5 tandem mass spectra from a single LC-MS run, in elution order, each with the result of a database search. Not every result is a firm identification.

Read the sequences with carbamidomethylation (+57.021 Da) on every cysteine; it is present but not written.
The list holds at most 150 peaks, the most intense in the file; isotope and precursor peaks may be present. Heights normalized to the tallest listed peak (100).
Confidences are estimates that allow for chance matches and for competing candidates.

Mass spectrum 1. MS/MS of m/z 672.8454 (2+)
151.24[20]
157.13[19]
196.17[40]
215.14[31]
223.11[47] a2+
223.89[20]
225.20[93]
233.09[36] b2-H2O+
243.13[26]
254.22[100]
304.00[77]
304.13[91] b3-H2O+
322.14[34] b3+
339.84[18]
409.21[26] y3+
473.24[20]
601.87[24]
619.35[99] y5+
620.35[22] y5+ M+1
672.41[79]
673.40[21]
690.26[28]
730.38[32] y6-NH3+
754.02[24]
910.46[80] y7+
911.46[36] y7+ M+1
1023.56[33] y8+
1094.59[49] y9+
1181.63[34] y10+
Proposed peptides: {"YSALYQPLFDK": "99%"}
Error: +0.1 ppm
Share of listed intensity explained: 49%
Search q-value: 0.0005
Residues whose order the peaks leave open: Y5-Q6, P7-L8, F9-K11

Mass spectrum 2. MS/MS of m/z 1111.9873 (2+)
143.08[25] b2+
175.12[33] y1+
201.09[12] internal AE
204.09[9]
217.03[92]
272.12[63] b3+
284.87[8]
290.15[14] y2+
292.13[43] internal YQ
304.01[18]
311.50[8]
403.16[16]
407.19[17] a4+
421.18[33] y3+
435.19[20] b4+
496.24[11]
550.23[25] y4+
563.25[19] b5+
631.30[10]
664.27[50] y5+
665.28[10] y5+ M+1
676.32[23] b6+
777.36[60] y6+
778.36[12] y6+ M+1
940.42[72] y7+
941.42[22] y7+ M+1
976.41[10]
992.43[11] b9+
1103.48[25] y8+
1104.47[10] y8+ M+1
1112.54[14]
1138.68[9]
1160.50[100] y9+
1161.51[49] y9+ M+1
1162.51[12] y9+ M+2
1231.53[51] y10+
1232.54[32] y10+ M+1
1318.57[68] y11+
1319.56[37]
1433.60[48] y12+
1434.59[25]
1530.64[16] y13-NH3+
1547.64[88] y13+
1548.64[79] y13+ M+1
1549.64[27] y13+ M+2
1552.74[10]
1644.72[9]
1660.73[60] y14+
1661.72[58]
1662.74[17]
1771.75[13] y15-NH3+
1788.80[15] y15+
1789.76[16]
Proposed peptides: {"AAEYQLNDSAGYYLNEMDR": "99%"}
Error: +0.6 ppm
Share of listed intensity explained: 77%
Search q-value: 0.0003
Residues whose order the peaks leave open: none

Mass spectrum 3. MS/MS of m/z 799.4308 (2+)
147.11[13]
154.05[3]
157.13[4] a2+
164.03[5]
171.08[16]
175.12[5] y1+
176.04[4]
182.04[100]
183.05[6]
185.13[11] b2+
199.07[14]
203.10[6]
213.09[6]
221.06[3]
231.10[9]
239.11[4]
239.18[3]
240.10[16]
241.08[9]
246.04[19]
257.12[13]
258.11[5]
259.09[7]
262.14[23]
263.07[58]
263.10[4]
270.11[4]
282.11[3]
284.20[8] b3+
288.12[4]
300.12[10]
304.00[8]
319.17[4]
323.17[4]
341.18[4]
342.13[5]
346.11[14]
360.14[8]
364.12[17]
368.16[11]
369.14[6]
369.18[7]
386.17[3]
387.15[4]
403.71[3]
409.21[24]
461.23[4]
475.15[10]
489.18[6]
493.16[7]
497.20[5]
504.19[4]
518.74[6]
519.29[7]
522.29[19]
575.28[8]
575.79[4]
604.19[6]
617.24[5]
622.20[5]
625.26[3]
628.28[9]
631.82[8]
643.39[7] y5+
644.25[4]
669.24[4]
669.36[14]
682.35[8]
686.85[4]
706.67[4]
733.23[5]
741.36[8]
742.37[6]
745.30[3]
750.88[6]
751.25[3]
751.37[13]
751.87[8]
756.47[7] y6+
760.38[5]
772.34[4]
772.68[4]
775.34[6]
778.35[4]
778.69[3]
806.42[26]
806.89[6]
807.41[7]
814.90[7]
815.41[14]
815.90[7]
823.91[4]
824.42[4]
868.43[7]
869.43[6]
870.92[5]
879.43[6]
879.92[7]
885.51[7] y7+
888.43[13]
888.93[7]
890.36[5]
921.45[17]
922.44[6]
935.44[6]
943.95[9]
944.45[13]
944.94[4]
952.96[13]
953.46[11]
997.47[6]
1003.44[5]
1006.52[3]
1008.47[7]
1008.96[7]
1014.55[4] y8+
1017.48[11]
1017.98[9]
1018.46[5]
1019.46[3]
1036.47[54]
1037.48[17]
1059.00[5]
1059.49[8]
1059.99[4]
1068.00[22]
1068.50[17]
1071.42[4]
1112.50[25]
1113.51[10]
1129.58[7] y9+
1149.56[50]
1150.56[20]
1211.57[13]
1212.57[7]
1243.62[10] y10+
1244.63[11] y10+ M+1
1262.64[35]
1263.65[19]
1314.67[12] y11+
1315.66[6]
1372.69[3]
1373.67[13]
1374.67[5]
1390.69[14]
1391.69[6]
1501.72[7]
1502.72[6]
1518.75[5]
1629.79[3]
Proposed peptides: {"LAVANDEELNQLLR": "90%"}
Error: -0.1 ppm
Share of listed intensity explained: 6%
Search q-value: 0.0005
Residues whose order the peaks leave open: L1-A2, N10-L13
Further peaks fit a co-eluting peptide: EGTVVDEWYSLSGR, charge 2, m/z 799.38; its peaks: 288.12 [b3+] | 319.17 [y3+] | 519.29 [y5+] | 682.35 [y6+] | 868.43 [y7+] | 997.47 [y8+] | 1112.50 [y9+] | 1211.57 [y10+]

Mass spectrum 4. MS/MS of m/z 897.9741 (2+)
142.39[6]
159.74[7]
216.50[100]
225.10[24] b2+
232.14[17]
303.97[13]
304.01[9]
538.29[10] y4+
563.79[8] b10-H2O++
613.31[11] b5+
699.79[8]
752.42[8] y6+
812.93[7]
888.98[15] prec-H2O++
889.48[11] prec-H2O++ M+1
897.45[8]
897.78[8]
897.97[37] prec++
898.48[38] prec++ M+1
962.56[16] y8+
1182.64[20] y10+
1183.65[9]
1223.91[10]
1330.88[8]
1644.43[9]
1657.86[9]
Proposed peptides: {"HSQFIGYPITLYVEK": "90%"}
Error: -0.9 ppm
Share of listed intensity explained: 46%
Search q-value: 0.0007
Residues whose order the peaks leave open: H1-S2, Q3-I5, G6-Y7, P8-I9, T10-L11, Y12-K15

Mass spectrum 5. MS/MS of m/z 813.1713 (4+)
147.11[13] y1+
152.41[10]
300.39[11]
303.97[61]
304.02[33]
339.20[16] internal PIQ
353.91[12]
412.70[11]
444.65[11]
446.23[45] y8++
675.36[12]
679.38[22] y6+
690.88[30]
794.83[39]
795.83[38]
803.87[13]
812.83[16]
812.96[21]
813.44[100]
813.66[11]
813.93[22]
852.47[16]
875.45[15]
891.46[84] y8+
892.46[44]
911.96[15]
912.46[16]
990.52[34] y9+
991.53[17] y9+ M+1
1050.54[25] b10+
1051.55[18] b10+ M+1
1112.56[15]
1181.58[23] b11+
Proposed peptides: {"ALQDPHVAAFMVEPIQGEAGVVVPDAGYLQK": "60%"}

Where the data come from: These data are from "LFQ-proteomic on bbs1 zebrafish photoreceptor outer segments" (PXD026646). Source species: Danio rerio. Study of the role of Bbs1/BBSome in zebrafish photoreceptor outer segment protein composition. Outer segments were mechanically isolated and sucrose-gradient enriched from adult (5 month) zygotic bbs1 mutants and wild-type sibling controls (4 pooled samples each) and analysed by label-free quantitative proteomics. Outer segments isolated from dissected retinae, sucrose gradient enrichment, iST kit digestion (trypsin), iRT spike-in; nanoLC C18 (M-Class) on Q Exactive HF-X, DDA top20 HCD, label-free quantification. Recorded for this sample: material: photoreceptor outer segments (retina); genotype: wild type sibling; time: adult, 5 months; extract: sucrose gradient enriched outer segments. Proteolytic enzyme: trypsin. Note that fragmentation was by HCD.